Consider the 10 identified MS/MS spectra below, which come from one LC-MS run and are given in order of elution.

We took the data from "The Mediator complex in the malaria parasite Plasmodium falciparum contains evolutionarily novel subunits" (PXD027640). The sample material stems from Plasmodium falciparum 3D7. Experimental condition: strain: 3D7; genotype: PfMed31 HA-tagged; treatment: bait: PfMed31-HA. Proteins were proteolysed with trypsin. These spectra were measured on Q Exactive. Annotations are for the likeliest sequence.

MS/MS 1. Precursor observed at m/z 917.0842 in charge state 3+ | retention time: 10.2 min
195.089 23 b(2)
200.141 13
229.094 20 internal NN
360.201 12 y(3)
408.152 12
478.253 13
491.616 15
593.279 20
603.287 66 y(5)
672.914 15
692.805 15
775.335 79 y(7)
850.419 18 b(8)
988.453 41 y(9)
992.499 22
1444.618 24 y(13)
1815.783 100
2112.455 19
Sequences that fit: {"GHISNNNINNNINNNNNVGDNEANR": "90%"}
Modifications: none | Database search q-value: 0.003

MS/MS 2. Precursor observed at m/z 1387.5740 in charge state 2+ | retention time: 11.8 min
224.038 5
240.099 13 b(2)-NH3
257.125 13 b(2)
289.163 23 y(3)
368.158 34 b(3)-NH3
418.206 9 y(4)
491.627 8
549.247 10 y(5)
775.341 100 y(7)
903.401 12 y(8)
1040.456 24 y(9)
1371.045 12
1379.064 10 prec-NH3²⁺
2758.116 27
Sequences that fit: {"QQQQQQQEAYDDEDHQPEMEGGR": "90%"}
Modifications: none | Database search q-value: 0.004

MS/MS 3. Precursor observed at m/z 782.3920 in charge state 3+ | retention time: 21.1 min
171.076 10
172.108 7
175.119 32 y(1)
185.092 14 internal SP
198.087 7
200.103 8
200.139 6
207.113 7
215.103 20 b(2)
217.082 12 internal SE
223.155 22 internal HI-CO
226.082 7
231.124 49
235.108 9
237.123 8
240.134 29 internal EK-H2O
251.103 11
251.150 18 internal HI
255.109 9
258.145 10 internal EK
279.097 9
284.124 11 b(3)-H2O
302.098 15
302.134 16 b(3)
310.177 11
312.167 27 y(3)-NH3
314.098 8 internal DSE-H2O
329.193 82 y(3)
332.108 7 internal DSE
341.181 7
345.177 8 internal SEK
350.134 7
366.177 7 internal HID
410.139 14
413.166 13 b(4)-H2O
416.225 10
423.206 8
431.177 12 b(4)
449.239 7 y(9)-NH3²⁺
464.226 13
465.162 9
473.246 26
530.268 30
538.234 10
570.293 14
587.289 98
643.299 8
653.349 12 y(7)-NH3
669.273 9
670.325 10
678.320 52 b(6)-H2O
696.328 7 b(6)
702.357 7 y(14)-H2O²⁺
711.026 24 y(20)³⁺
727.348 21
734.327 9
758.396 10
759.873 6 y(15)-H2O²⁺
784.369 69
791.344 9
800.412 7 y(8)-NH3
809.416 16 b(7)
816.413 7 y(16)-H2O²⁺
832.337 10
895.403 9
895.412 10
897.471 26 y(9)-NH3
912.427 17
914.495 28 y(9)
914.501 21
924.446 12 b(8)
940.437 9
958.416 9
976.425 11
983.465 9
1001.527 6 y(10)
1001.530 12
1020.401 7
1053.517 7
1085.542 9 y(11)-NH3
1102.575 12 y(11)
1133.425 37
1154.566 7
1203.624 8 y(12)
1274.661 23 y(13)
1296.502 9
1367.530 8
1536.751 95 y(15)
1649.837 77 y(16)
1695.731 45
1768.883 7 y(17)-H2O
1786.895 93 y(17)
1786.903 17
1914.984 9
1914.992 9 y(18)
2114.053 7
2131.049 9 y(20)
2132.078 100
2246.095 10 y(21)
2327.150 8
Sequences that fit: {"VDSEKHIDFATTSPFGGARPGR": "99%"}
Modifications: none | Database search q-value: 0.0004
Likely interfering peptide: KMYDMYGEDYAQGGM(+15.99)GGGSPGR/3 at m/z 781.65, with y(4) = 416.225; b(3) = 423.206; y(5) = 473.246; y(6) = 530.268; b(4) = 538.234; y(7) = 587.289; b(5) = 669.273; y(8) = 734.327; y(9) = 791.344; b(6) = 832.337; y(11) = 976.425; b(9) = 1133.425; b(11) = 1367.530

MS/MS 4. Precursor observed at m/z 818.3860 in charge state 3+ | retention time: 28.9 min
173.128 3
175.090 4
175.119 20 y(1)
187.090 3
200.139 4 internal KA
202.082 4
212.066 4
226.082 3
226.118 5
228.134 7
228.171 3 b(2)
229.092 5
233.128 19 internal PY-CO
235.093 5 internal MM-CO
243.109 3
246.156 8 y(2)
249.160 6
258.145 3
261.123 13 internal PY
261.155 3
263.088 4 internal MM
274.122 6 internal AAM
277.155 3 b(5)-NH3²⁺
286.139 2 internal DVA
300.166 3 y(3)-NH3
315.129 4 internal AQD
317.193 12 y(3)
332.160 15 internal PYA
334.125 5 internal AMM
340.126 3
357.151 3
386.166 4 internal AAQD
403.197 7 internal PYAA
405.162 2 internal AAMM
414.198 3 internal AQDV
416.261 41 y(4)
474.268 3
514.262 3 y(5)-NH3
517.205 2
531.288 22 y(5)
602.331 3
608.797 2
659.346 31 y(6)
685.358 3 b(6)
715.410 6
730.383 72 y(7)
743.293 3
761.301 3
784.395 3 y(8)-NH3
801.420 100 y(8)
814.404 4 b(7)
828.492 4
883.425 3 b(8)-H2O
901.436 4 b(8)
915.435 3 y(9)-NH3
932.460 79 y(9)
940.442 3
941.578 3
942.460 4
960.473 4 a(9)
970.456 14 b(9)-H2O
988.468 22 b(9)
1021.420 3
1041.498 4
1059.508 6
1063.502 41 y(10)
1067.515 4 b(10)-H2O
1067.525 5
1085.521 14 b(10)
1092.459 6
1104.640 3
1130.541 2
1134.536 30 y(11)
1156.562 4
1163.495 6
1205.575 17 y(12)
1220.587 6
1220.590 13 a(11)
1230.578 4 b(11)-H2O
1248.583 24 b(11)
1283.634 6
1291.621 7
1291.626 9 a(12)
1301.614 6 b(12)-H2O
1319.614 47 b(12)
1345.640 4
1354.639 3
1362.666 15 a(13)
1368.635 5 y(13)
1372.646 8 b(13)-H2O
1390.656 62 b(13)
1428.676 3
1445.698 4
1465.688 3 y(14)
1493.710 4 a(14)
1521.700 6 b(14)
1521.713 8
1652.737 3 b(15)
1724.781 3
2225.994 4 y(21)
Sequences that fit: {"VKADRDESSPYAAMMAAQDVAAR": "99%"}
Modifications: none | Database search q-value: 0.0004

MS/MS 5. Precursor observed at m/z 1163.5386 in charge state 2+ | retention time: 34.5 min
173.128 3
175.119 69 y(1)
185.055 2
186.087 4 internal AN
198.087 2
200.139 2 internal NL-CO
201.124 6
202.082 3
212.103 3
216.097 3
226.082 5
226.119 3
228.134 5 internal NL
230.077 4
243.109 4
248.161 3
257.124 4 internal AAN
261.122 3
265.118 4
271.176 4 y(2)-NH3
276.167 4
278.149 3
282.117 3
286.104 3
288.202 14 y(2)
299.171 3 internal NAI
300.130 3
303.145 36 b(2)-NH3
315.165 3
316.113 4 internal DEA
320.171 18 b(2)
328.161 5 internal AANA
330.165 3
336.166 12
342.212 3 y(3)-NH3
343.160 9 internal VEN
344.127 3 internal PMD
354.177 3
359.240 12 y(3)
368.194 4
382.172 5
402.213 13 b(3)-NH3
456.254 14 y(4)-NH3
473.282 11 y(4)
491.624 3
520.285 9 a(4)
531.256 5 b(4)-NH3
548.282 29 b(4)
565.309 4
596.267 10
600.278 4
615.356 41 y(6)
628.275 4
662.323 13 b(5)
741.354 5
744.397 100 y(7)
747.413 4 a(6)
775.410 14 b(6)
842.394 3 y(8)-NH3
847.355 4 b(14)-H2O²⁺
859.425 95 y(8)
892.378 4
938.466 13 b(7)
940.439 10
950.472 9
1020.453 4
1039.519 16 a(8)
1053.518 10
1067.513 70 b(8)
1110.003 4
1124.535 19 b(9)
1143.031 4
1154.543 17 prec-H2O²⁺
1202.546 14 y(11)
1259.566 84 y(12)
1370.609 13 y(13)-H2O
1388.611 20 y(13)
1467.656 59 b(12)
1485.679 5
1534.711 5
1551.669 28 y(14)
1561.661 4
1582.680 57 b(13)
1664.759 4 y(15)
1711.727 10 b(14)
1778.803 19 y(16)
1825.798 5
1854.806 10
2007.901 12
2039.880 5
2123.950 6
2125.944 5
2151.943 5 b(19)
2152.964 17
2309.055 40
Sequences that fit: {"YRVENLYEGPMDDEAANAIR": "99%"}
Modifications: none | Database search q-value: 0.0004

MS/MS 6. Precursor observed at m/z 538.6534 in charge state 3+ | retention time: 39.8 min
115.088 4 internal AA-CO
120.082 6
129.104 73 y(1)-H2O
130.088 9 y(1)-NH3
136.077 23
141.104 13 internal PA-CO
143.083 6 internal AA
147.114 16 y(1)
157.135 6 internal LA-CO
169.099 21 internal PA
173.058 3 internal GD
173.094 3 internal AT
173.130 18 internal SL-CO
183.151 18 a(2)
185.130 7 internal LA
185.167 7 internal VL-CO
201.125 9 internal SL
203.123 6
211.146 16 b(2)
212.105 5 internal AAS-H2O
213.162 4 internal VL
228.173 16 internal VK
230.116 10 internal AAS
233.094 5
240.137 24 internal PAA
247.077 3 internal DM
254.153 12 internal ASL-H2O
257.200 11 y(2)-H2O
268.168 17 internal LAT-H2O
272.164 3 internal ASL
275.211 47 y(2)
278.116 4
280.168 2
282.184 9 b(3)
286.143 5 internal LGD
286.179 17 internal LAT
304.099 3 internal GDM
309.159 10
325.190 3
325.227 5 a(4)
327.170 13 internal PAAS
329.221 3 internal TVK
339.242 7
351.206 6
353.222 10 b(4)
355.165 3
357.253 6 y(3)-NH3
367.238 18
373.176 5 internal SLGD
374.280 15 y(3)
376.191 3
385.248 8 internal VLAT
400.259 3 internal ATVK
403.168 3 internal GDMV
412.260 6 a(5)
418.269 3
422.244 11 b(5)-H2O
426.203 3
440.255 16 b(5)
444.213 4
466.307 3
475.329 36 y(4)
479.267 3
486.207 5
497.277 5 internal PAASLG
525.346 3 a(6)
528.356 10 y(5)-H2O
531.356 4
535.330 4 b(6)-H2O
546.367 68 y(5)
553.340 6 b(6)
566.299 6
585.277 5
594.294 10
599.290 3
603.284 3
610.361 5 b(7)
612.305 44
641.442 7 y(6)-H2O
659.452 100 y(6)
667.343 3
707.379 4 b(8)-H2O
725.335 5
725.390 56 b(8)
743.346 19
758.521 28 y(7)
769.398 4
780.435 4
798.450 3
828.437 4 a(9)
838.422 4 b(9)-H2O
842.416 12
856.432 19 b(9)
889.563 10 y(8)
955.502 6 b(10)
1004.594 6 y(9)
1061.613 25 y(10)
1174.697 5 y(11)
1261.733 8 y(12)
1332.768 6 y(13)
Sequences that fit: {"LPAASLGDMVLATVKK": "85%", "other": "15%"}
Modifications: none | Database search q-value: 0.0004

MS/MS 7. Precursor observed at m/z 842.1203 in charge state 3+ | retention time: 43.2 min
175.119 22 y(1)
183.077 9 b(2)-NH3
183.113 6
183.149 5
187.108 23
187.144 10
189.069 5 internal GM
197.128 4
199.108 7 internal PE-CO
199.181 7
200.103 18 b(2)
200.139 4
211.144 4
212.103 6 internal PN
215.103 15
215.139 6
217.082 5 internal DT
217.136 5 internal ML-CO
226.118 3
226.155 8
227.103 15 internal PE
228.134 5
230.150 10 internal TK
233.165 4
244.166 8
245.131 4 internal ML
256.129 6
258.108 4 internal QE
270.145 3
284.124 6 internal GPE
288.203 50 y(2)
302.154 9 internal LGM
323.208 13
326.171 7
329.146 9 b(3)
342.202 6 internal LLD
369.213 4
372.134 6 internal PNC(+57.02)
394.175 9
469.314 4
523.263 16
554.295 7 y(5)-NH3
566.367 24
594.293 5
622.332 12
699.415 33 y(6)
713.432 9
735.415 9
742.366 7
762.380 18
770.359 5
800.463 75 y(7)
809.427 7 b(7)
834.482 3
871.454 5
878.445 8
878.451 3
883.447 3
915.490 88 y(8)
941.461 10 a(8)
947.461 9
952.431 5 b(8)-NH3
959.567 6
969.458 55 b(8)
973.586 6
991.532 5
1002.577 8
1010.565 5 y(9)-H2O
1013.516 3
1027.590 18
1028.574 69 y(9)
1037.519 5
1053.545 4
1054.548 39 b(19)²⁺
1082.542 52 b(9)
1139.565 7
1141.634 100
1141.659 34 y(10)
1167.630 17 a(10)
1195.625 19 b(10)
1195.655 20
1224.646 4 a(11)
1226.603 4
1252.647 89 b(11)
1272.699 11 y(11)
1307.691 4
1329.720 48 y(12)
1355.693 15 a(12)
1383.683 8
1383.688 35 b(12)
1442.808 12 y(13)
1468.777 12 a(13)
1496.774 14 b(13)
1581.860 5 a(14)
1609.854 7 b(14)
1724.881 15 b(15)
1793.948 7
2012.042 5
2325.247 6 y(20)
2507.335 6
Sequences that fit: {"AQELRPNC(+57.02)LLGMLLDTKGPEIR": "99%"}
Modifications: carbamidomethylation on C8 | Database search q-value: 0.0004

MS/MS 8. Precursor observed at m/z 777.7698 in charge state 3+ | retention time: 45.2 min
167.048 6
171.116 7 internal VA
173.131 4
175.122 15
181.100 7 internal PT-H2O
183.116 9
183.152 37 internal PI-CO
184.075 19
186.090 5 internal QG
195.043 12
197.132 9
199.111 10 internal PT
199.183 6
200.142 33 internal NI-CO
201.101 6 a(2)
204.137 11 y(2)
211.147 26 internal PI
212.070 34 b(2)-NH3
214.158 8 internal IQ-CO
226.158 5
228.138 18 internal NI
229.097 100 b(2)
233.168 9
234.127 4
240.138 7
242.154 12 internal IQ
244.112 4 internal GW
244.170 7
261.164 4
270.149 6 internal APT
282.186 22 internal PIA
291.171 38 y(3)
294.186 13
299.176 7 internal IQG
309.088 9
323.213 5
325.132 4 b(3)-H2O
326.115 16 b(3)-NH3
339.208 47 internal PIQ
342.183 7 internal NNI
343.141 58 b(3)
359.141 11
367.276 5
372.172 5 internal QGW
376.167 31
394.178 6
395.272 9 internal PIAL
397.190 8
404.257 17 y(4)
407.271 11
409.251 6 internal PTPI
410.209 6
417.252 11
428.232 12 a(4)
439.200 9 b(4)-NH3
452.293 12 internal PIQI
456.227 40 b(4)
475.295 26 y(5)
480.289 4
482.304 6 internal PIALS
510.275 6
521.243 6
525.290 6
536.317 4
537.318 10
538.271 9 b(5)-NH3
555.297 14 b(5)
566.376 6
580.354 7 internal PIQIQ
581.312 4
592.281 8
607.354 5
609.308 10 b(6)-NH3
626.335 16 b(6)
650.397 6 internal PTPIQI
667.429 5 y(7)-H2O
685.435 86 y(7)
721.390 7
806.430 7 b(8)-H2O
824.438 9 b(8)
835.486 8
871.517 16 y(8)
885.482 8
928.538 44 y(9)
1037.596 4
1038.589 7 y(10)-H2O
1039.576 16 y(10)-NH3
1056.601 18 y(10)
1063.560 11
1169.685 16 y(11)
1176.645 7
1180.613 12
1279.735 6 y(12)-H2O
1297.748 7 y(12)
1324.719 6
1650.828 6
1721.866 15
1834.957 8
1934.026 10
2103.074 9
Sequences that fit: {"NNNIVAPTPIQIQGWPIALSGK": "90%"}
Modifications: none | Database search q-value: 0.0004
Likely interfering peptide: NNFIDNLNAELFK/2 at m/z 776.40, with y(2) = 294.186; b(3) = 376.167; y(3) = 407.271; y(4) = 536.317; y(5) = 607.354; y(9) = 1063.560; y(10) = 1176.645

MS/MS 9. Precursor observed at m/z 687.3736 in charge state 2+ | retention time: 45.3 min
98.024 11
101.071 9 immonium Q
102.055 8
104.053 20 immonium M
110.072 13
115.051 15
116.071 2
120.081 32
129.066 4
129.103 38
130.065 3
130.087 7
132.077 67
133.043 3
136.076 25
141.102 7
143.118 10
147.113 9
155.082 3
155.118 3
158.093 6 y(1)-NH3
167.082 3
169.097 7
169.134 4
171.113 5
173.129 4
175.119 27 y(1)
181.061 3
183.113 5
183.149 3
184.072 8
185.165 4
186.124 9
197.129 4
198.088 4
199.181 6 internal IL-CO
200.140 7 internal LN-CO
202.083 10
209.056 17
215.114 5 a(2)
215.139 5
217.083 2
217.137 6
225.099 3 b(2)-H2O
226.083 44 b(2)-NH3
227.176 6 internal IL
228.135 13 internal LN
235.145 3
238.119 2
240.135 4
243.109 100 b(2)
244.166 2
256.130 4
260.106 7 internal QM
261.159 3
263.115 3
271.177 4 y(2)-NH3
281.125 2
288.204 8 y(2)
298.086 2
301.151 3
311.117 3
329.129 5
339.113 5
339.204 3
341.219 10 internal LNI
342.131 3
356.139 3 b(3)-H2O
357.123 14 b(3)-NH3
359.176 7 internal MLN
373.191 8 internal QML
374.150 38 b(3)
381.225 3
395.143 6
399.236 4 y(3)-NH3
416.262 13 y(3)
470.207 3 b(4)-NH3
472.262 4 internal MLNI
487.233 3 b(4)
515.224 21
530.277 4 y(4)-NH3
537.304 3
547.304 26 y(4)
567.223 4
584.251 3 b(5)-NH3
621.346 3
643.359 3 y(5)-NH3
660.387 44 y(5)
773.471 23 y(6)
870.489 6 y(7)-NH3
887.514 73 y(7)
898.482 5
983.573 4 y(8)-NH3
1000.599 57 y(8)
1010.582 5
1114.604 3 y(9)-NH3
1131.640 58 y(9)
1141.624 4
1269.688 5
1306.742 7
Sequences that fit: {"NQMLNILMQLR": "99%"}
Modifications: none | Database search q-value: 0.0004

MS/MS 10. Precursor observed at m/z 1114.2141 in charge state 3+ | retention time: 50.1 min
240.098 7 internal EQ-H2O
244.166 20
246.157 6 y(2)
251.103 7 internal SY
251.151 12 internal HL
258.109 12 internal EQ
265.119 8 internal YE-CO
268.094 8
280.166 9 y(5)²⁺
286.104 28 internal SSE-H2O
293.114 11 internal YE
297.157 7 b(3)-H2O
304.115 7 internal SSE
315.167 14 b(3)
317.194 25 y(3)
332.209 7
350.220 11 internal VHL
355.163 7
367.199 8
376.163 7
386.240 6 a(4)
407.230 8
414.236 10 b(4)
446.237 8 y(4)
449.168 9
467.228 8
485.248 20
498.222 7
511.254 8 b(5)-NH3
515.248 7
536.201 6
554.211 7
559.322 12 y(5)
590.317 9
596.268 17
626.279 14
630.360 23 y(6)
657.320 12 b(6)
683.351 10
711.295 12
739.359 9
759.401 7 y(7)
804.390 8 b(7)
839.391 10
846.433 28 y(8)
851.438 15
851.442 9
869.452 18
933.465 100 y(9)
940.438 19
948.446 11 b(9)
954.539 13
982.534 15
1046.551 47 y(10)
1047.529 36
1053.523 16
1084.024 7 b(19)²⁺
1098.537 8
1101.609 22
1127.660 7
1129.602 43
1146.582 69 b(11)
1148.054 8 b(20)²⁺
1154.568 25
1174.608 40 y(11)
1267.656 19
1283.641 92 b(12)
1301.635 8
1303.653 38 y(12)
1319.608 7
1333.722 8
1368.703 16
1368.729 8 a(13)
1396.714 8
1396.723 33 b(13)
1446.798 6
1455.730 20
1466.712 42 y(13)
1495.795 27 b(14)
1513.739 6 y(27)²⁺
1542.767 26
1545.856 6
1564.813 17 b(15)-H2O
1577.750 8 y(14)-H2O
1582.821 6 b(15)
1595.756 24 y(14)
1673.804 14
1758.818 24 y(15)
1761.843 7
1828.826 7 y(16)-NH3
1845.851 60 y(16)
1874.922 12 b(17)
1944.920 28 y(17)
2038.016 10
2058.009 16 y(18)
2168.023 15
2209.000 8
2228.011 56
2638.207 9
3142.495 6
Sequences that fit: {"KADVNEFSGVVHLVSYEYEQISSEALEAAR": "99%"}
Modifications: none | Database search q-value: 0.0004